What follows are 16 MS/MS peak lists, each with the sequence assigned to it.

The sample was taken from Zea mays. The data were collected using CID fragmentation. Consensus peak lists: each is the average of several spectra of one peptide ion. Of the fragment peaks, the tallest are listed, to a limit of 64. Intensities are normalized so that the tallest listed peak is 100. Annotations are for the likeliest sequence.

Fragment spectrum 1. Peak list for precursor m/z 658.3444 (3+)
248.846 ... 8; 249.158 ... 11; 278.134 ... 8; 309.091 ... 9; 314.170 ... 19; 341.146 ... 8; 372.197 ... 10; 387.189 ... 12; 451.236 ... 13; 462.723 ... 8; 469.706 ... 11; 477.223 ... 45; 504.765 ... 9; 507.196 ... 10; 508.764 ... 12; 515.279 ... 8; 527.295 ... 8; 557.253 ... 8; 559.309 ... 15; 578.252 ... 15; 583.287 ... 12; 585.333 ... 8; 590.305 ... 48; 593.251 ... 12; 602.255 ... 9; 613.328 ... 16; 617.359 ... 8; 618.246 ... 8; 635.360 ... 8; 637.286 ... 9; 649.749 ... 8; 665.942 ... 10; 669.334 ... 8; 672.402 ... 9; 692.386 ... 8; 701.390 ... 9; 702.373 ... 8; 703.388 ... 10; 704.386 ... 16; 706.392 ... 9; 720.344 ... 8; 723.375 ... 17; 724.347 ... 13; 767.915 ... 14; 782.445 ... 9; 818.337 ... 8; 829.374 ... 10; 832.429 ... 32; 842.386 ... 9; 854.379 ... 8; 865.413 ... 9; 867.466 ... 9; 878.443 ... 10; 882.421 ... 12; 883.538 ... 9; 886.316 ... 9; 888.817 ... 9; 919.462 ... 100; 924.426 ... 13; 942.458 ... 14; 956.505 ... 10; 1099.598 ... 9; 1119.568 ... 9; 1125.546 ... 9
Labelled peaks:
y4 477.223
y5 +I 590.305
y6 +L 703.388
y7 +E 832.429
y8 +S 919.462
y10 +SI 1119.568
b3 +AEI 314.170
y16-NH3²⁺ 878.443
b9-NH3 924.426
Likeliest peptide: AEIANLNQSISELIENSK (confidence 0.90)

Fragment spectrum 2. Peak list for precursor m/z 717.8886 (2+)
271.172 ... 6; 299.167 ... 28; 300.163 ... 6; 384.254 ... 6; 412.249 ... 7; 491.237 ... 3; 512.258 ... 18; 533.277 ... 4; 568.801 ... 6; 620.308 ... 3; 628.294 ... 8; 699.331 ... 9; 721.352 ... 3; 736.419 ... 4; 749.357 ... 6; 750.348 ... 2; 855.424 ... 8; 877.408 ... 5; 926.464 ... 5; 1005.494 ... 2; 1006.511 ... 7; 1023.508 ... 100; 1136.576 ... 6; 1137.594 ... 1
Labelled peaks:
y4 491.237
y5 +H 628.294
y6 +A 699.331
y8 +GV 855.424
y9 +A 926.464
y10 +P 1023.508
y10²⁺ 512.258
y11 +I 1136.576
y11²⁺ 568.801
b3 +ANI 299.167
b4 +I 412.249
b8 736.419
y10-H2O 1005.494
a3 271.172
a4 384.254
PAGVAH internal 533.277
y11 iso1 1137.594
Likeliest peptide: ANIIPAGVAHSEQK (confidence 0.99)

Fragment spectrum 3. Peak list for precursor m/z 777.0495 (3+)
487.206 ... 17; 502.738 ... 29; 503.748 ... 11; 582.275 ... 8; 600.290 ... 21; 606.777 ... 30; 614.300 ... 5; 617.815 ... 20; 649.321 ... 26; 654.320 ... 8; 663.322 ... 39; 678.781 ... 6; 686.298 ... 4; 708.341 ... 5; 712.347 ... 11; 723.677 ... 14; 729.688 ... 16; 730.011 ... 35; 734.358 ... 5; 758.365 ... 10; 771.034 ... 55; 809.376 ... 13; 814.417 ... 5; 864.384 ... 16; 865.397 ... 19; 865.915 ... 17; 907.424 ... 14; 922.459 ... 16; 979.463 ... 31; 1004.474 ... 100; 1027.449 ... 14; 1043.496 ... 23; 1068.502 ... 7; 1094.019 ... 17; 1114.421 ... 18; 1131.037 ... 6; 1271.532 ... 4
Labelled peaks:
y9 907.424
y10 +P 1004.474
y10²⁺ 502.738
y18²⁺ 979.463
y19²⁺ +Q 1043.496
y20²⁺ +T 1094.019
y20³⁺ 729.688
b5 487.206
b6 +I 600.290
b8 +LT 814.417
b11²⁺ +THC[Carbamidomethyl] 606.777
b12²⁺ +I 663.322
b6-H2O 582.275
b12-H2O²⁺ 654.320
parent-H2O³⁺ 771.034
y20³⁺ iso1 730.011
Likeliest peptide: AATQDILTTHC[Carbamidomethyl]IPSATSDDLKA (confidence 0.90)

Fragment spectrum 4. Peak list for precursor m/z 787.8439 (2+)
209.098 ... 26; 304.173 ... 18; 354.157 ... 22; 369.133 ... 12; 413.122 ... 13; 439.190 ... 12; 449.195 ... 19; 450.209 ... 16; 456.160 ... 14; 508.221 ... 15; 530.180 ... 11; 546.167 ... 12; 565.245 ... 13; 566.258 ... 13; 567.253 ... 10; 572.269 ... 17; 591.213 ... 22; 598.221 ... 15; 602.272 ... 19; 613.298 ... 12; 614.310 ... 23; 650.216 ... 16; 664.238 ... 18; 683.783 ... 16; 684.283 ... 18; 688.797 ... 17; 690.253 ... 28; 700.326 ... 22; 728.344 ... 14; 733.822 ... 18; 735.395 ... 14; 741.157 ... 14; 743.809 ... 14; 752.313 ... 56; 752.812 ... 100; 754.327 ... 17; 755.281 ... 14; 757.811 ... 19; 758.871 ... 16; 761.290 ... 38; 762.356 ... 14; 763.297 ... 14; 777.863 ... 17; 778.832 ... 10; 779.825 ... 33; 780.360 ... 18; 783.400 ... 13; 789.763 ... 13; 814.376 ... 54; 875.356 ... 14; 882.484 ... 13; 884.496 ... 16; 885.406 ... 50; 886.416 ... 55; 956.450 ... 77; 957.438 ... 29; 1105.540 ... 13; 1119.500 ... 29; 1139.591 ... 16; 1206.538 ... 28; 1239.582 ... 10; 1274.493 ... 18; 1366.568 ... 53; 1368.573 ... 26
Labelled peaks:
y4 613.298
y5 +S 700.326
y6 +N 814.376
y7 +A 885.406
y8 +A 956.450
y9 +Y 1119.500
y10 +S 1206.538
y11 +C[Carbamidomethyl] 1366.568
y11²⁺ 683.783
y12²⁺ +H 752.313
b2 +AH 209.098
b3 +C[Carbamidomethyl] 369.133
b4 +S 456.160
b6 +YA 690.253
b7 +A 761.290
y12-NH3²⁺ 743.809
parent-H2O²⁺ 778.832
FYQ internal 439.190
y11²⁺ iso1 684.283
y12²⁺ iso1 752.812
y7 iso1 886.416
y8 iso1 957.438
Likeliest peptide: AHC[Carbamidomethyl]SYAANSFYQR (confidence 0.99)

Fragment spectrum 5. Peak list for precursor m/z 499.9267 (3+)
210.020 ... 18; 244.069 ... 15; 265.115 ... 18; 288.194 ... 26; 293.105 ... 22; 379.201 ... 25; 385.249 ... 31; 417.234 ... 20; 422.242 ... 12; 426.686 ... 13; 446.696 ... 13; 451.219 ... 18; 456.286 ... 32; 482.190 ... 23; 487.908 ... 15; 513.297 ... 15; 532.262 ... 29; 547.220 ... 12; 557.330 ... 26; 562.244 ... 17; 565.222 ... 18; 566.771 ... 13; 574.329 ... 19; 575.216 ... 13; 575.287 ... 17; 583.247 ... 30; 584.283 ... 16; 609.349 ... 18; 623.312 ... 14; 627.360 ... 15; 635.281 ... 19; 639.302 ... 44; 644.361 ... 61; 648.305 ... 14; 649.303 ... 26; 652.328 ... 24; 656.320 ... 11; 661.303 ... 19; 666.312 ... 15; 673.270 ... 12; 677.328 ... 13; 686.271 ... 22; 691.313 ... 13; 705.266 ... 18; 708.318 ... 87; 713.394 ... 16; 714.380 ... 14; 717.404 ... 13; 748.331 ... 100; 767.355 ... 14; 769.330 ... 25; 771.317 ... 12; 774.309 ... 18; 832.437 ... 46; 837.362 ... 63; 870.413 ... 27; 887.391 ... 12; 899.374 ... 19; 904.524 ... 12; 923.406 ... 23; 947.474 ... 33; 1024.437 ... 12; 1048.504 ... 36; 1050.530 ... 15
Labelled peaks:
y2 +IR 288.194
y3 +P 385.249
y4 +A 456.286
y5 +T 557.330
y6 +S 644.361
y8 +TS 832.437
y9 +D 947.474
y10 +T 1048.504
b7 666.312
b8 +T 767.355
y7-H2O 713.394
y11-H2O²⁺ 584.283
b7-H2O 648.305
b10-H2O 923.406
b11-H2O 1024.437
LGAH internal 379.201
Likeliest peptide: ALGAHTDTSSTAPIR (confidence 0.99)

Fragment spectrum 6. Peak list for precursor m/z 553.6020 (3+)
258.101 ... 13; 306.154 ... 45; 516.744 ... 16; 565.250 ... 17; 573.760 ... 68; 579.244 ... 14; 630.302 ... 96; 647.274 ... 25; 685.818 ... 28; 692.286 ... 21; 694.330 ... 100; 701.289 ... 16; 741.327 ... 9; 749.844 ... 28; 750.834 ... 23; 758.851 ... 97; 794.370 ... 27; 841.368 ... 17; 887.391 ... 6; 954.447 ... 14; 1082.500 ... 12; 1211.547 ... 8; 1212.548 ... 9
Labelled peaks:
y2 +MR 306.154
y5 +PED 647.274
y8²⁺ +QTR 516.744
y9²⁺ +N 573.760
y10²⁺ +L 630.302
y11²⁺ +Q 694.330
y12²⁺ +E 758.851
y13²⁺ +A 794.370
y7-NH3 887.391
y9-NH3²⁺ 565.250
y11-NH3²⁺ 685.818
y12-H2O²⁺ 749.844
EQ internal 258.101
Likeliest peptide: AAEQLNQTRPEDMR (confidence 0.99)

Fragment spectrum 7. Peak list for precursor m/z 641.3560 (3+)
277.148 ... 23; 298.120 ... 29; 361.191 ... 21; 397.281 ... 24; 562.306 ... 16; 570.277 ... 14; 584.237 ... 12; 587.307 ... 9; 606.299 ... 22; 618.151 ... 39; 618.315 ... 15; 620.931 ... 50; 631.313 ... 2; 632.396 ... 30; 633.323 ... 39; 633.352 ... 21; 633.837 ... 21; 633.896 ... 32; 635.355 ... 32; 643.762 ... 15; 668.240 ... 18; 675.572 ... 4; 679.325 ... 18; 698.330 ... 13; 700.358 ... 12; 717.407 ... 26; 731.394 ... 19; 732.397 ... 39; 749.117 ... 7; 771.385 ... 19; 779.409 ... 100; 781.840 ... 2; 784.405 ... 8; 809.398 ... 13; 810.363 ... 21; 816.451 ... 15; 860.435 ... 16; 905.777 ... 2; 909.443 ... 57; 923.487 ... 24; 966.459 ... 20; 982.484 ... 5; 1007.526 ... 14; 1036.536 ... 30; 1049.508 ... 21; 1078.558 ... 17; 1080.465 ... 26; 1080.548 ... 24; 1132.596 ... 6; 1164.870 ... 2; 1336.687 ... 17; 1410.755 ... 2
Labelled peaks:
y2 +WR 361.191
y6 779.409
y8 +VE 1007.526
y9 +A 1078.558
b4 397.281
b8 731.394
y10-H2O²⁺ 587.307
y11-H2O 1336.687
parent-H2O³⁺ 635.355
Likeliest peptide: AVILGGGYIAVEFASIWR (confidence 0.90)

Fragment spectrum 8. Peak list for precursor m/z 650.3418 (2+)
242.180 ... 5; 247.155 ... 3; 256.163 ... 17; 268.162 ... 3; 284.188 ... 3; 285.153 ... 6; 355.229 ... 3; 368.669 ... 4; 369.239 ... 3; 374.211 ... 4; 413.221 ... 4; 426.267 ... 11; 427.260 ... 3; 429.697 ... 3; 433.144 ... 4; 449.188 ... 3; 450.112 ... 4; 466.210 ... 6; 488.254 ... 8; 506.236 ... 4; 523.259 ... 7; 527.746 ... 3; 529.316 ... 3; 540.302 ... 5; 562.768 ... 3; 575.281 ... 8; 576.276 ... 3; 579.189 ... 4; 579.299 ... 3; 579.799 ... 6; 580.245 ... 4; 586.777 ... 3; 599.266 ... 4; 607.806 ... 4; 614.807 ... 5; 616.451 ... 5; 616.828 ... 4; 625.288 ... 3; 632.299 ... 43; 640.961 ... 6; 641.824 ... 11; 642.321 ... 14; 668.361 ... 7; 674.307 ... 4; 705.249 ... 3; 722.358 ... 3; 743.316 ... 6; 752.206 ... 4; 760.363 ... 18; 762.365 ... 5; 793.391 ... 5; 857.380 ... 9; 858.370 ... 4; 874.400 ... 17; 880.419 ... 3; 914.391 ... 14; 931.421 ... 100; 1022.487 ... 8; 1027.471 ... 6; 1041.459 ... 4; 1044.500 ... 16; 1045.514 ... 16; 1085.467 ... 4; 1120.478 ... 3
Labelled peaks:
y3 +QAR 374.211
y4 +N 488.254
y5 +S 575.281
y6 +G 632.299
y7 +Q 760.363
y8 +N 874.400
y9 +G 931.421
y9²⁺ 466.210
y10 +L 1044.500
y11²⁺ +L 579.299
y12²⁺ +A 614.807
b3 +AAL 256.163
b4 +L 369.239
b5 +G 426.267
b6 +N 540.302
b7 +Q 668.361
y7-NH3 743.316
y8-NH3 857.380
y9-NH3 914.391
y10-NH3 1027.471
parent-NH3²⁺ 641.824
LLG internal 284.188
LGN internal 285.153
ALLG internal 355.229
y5 iso1 576.276
parent-NH3²⁺ iso1 642.321
y8-NH3 iso1 858.370
y10 iso1 1045.514
Likeliest peptide: AALLGNQGSNQAR (confidence 0.99)

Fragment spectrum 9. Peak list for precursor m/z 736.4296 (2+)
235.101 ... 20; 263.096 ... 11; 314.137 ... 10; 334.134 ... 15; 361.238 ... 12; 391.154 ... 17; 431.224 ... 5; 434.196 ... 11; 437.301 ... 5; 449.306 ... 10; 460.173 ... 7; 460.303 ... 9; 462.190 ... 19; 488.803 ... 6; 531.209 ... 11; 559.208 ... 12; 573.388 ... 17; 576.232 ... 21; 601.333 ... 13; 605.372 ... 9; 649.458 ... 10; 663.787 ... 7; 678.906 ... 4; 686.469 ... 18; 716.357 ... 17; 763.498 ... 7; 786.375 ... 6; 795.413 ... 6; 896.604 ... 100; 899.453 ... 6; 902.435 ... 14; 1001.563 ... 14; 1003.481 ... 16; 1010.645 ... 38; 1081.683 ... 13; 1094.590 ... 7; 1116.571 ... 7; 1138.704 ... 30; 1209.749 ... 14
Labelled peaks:
y3 +ITK 361.238
y4 +V 460.303
y5 +L 573.388
y6 +I 686.469
y8 +PI 896.604
y9 +N 1010.645
y10 +A 1081.683
y11 +G 1138.704
y12 +A 1209.749
y12²⁺ 605.372
y13²⁺ +F 678.906
b2 +DF 263.096
b3 +A 334.134
b4 +G 391.154
b5 +A 462.190
b6 +N 576.232
b8 +PI 786.375
b9 +I 899.453
b6-NH3 559.208
a2 235.101
a5 434.196
AGAN internal 314.137
PIIL internal 437.301
PIILVI internal 649.458
Likeliest peptide: DFAGANPIILVITK (confidence 0.99)

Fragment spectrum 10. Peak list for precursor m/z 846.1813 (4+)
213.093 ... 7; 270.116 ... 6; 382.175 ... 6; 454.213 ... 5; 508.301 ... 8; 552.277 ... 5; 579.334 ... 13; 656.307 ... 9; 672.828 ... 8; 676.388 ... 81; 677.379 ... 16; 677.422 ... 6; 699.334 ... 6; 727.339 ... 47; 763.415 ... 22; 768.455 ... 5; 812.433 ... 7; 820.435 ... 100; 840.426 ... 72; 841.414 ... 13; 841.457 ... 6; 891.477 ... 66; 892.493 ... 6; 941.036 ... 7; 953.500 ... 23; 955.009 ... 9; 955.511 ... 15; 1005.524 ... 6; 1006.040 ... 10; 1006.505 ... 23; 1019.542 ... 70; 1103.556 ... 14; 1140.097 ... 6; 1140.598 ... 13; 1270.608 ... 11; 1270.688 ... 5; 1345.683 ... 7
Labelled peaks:
y4 508.301
y5 +A 579.334
y6 +P 676.388
y7 +S 763.415
y8 +G 820.435
y9 +A 891.477
y10 +D 1006.505
y11 +P 1103.556
y11²⁺ 552.277
y14²⁺ +PSG 672.828
b5 656.307
b6 +A 727.339
b7 +L 840.426
b8 +L 953.500
b11 +STE 1270.608
b17²⁺ 955.009
b18²⁺ +E 1019.542
b21²⁺ +PSG 1140.097
b3-NH3 382.175
a7 812.433
PD internal 213.093
y9 iso1 892.493
b17²⁺ iso1 955.511
b21²⁺ iso1 1140.598
Likeliest peptide: [Acetyl]-AREEQALLSTEIVNRGVEPSGPDAGSPAFSVR (confidence 0.90)

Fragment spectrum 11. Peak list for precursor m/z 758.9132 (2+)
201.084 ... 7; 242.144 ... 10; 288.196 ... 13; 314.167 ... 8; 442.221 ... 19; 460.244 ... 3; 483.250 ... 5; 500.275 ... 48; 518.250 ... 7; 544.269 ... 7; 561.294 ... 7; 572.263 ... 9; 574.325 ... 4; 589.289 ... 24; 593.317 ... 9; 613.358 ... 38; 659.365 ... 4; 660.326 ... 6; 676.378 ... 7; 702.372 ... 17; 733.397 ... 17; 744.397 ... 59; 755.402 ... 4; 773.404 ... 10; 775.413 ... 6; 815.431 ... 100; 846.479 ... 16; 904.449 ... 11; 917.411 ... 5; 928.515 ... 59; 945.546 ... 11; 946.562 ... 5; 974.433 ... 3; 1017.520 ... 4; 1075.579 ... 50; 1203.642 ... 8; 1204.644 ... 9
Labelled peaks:
y2 +IR 288.196
y4 +PD 500.275
y5 +L 613.358
y6 +M 744.397
y7 +A 815.431
y8 +L 928.515
y9 +F 1075.579
y10 +Q 1203.642
b2 +AE 201.084
b3 +L 314.167
b4 +Q 442.221
b5 +F 589.289
b6 +L 702.372
b7 +A 773.404
b8 +M 904.449
b9 +L 1017.520
y4-NH3 483.250
y10-H2O²⁺ 593.317
b5-NH3 572.263
b7-H2O 755.402
a5 561.294
LQ internal 242.144
QFLA internal 460.244
ELQF internal 518.250
y10 iso1 1204.644
Likeliest peptide: AELQFLAMLPDIR (confidence 0.99)

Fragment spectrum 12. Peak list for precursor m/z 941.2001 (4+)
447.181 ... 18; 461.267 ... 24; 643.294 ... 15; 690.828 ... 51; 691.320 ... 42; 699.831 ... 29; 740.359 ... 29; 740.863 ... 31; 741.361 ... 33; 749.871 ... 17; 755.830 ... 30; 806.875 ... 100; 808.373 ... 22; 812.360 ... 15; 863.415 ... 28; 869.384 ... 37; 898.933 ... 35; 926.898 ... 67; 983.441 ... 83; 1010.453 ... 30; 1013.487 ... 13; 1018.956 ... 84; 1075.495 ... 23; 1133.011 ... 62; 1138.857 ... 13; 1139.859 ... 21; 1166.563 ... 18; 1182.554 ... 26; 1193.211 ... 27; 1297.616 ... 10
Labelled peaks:
y13²⁺ 755.830
y14²⁺ +L 812.360
y15²⁺ +N 869.384
y16²⁺ +D 926.898
y17²⁺ +L 983.441
y18²⁺ +A 1018.956
y19²⁺ +I 1075.495
y20²⁺ +D 1133.011
y21²⁺ +V 1182.554
y30³⁺ 1138.857
y31³⁺ +Y 1193.211
b4 461.267
b10 1166.563
b11 +M 1297.616
b12²⁺ +T 699.831
b14²⁺ +VD 806.875
b15²⁺ +I 863.415
b16²⁺ +A 898.933
y18-NH3²⁺ 1010.453
b12-H2O²⁺ 690.828
b13-NH3²⁺ 740.863
MTVD internal 447.181
b12-H2O²⁺ iso1 691.320
b13-NH3²⁺ iso1 741.361
Likeliest peptide: ALYLDPHEVQMTVDIALDNLEADTSSYHC[Carbamidomethyl]SVVR (confidence 0.90)

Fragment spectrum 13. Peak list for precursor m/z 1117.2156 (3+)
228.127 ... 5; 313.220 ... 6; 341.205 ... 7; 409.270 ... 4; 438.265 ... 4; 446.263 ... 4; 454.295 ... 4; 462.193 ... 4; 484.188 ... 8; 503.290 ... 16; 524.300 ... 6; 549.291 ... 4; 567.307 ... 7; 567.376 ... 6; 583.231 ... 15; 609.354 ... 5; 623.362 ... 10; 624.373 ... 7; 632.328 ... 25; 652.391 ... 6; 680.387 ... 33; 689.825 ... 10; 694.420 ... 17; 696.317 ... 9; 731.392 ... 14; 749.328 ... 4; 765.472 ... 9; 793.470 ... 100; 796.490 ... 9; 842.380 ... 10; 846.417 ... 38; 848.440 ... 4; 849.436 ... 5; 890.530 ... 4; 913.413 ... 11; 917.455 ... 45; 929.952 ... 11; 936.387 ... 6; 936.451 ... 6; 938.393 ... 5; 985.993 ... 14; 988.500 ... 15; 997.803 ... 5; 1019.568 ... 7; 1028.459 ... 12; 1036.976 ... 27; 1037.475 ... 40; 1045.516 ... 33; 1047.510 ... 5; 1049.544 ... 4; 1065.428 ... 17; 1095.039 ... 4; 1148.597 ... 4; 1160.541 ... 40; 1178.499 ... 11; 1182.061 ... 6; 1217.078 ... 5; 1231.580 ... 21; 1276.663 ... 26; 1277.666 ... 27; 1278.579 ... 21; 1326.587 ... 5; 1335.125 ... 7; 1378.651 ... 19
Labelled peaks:
y4 446.263
y5 +G 503.290
y6 +E 632.328
y7 +V 731.392
y8 +D 846.417
y9 +A 917.455
y10 +A 988.500
y11 +G 1045.516
y12 +D 1160.541
y13 +A 1231.580
y14 +F 1378.651
y14²⁺ 689.825
y20²⁺ 1036.976
b3 +AVG 228.127
b4 +L 341.205
b5 +P 438.265
b6 +E 567.307
b7 +L 680.387
b8 +L 793.470
b9 +P 890.530
b10 +E 1019.568
b11 +E 1148.597
b12 +Q[Deamidated] 1277.666
y20-NH3²⁺ 1028.459
y25-H2O²⁺ 1326.587
b6-H2O 549.291
a4 313.220
a7 652.391
a8 765.472
y20²⁺ iso1 1037.475
Likeliest peptide: AVGLPELLPEEQ[Deamidated]PPEEEIFADGAADVEGSAIR (confidence 0.99)

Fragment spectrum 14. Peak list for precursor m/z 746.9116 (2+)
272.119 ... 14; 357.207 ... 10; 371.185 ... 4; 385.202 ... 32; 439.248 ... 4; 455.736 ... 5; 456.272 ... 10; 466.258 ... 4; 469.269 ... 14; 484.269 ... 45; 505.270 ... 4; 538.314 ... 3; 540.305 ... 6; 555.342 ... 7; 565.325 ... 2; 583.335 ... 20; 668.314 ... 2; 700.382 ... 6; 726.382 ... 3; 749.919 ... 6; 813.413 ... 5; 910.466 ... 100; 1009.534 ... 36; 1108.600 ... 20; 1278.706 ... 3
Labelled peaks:
y4 469.269
y5 +A 540.305
y6 +W 726.382
y7 +S 813.413
y8 +P 910.466
y8²⁺ 455.736
y9 +V 1009.534
y9²⁺ 505.270
y10 +V 1108.600
y12 +GL 1278.706
b3 +DVG 272.119
b4 +L 385.202
b5 +V 484.269
b6 +V 583.335
b5-H2O 466.258
b6-H2O 565.325
a4 357.207
a5 456.272
a6 555.342
Likeliest peptide: DVGLVVPSWAPQPK (confidence 0.99)

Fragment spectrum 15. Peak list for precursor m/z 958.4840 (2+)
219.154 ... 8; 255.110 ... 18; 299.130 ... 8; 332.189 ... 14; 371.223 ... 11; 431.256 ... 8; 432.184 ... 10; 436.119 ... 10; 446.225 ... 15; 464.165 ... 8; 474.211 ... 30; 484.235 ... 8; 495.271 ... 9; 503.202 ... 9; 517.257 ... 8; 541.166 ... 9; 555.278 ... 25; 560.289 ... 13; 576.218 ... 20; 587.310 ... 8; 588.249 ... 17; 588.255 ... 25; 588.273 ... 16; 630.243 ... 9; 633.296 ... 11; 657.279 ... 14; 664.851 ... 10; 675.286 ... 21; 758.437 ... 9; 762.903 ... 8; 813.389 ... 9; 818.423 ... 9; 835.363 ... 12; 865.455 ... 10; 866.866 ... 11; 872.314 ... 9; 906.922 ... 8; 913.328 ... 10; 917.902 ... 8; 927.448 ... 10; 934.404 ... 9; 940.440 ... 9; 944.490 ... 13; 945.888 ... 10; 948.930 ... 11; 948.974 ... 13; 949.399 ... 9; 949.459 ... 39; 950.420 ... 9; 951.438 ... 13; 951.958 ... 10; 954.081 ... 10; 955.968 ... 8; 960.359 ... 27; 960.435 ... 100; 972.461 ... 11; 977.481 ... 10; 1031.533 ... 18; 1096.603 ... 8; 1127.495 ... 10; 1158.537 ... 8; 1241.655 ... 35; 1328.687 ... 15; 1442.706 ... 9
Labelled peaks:
y3 +NAK 332.189
y4 +V 431.256
y5 +E 560.289
y7 +VV 758.437
y9 +GE 944.490
y10 +S 1031.533
y12 +PI 1241.655
y13 +S 1328.687
y13²⁺ 664.851
y14 +N 1442.706
b5 474.211
b6 +N 588.255
b7 +S 675.286
b10 +PIS 972.461
b12 +GE 1158.537
y9-NH3 927.448
y15-NH3²⁺ 762.903
b7-H2O 657.279
a5 446.225
parent-H2O²⁺ 949.459
NSP internal 299.130
PISGE internal 484.235
Likeliest peptide: ATSDVNSPISGEVVEVNAK (confidence 0.99)

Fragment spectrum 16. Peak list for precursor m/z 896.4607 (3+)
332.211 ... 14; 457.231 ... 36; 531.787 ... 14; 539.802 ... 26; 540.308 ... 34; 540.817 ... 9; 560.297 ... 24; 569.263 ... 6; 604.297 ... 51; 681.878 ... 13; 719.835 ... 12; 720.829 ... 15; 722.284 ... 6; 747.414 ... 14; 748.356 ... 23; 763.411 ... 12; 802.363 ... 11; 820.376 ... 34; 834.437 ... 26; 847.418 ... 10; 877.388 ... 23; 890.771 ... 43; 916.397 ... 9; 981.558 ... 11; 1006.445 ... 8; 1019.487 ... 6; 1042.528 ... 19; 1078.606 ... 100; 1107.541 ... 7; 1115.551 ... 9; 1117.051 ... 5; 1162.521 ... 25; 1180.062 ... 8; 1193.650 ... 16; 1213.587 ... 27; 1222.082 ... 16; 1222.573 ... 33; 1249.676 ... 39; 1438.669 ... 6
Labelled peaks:
y3 +SIL 332.211
y9 981.558
y10 +P 1078.606
y10²⁺ 539.802
y12 +GN 1249.676
y13²⁺ +L 681.878
y14²⁺ +Y 763.411
y20²⁺ 1042.528
b5 457.231
b6 +F 604.297
b8 +SE 820.376
b9 +G 877.388
b12 +GLD 1162.521
b14 +YL 1438.669
b24²⁺ 1222.082
y21-NH3²⁺ 1107.541
b8-H2O 802.363
b10-H2O 916.397
b24-NH3²⁺ 1213.587
parent-NH3³⁺ 890.771
y10²⁺ iso1 540.308
y10²⁺ iso2 540.817
b24²⁺ iso1 1222.573
Likeliest peptide: AGSQIFSEGGLDYLGNPSLIHAQSIL (confidence 0.90)